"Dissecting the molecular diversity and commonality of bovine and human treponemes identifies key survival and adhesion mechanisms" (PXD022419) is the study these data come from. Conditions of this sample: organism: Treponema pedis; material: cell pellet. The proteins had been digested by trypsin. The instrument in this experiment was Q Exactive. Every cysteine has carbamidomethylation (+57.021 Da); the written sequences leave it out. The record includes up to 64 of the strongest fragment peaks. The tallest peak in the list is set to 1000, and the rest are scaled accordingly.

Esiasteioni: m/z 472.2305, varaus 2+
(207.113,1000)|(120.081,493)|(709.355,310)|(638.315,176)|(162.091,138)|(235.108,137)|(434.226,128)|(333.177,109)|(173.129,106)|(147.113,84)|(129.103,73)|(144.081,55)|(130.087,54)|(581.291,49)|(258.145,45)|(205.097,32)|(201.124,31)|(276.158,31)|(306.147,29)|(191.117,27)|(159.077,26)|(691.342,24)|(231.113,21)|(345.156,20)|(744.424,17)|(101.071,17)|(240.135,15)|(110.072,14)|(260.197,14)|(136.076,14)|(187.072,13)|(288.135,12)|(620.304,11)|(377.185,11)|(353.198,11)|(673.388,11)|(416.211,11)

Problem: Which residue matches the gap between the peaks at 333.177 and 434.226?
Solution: The gap amounts to 101.049; the matching residue is threonine (T) at residue mass 101.048.

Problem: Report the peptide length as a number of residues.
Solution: Its length is 9 residues.

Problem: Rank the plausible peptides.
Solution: SFAGFTGEK - near certain

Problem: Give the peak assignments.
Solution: 120.081 immonium F | 129.103 y1-H2O | 130.087 y1-NH3 | 147.113 y1 | 159.077 internal TG | 187.072 internal GE | 205.097 internal GF | 207.113 a2 | 235.108 b2 | 258.145 y2-H2O | 276.158 y2 | 288.135 b3-H2O | 306.147 b3 | 333.177 y3 | 345.156 b4-H2O | 377.185 internal AGFT | 416.211 y4-H2O | 434.226 y4 | 581.291 y5 | 620.304 y6-H2O | 638.315 y6 | 691.342 y7-H2O | 709.355 y7